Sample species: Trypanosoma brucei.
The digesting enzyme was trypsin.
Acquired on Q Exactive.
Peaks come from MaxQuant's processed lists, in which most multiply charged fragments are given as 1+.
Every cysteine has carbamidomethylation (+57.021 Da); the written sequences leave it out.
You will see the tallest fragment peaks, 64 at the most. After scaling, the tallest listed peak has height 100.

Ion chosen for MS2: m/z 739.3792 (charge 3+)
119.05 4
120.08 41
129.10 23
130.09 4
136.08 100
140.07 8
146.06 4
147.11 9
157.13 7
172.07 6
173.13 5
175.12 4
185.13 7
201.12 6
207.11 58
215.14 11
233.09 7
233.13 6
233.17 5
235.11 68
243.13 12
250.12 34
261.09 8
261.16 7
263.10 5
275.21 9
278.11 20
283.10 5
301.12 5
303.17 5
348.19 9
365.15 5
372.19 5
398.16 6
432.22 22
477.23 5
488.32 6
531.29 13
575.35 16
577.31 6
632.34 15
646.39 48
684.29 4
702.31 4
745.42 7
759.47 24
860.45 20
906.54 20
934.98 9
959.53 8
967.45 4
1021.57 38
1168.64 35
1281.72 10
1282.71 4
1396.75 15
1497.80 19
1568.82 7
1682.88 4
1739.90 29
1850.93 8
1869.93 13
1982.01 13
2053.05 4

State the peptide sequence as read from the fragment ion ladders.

The precursor is at m/z 739.3792, its charge is 3+, and its neutral mass is 2215.116 Da.

From the C-terminus, the y series, with water plus one proton (19.018) as its origin:
y1 147.11: +128.09 = K
y2 275.21: +128.10 = K
y4 488.32: +213.11 = possibly G + R, or N + V
y5 575.35: +87.03 = S
y6 646.39: +71.04 = A
y7 759.47: +113.08 = L/I
y8 906.54: +147.07 = F
y9 1021.57: +115.03 = D
y10 1168.64: +147.07 = F
y11 1281.72: +113.08 = L/I
y12 1396.75: +115.03 = D
y13 1497.80: +101.05 = T
y14 1568.82: +71.02 = A
y15 1682.88: +114.06 = N
y16 1739.90: +57.02 = G
y18 1982.01: +242.11 = possibly E + L/I, or N + Q
y19 2053.05: +71.04 = A
What is left from the last y ion to MH+: 163.07 = Y

b series read N-terminus first; origin at a proton (1.007):
b2 235.11: +234.10 = possibly A + Y, or F + S, or H + P
b3 348.19: +113.08 = L/I
b4 477.23: +129.04 = E

Reading, N- to C-terminus: YALEGNATDLFDFLAS[gap 213.11]KK (unresolved stretches are given as masses). Each L may be isoleucine.

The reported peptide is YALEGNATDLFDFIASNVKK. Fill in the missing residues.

213.11: NV, 213.111 by calculation
Peptide mass: 2215.116 Da (calculated).

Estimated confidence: 0.99
Peak annotations: imm. F (120.08), y1-H2O (129.10), y1-NH3 (130.09), imm. Y (136.08), y1 (147.11), internal AL-CO (157.13), internal GN (172.07), internal AL (185.13), a2 (207.11), internal LE-CO (215.14), b2 (235.11), internal LE (243.13), internal FD (263.10), y2 (275.21), internal EGN-H2O (283.10), internal EGN (301.12), b3 (348.19), internal ASNV (372.19), b4 (477.23), y4 (488.32), y5 (575.35), y6 (646.39), b7-NH3 (702.31), y7 (759.47), y8 (906.54), y17²⁺ (934.98), y9 (1021.57), y10 (1168.64), y11 (1281.72), y12 (1396.75), y13 (1497.80), y14 (1568.82), y15 (1682.88), y16 (1739.90), y17-H2O (1850.93), y18 (1982.01), y19 (2053.05)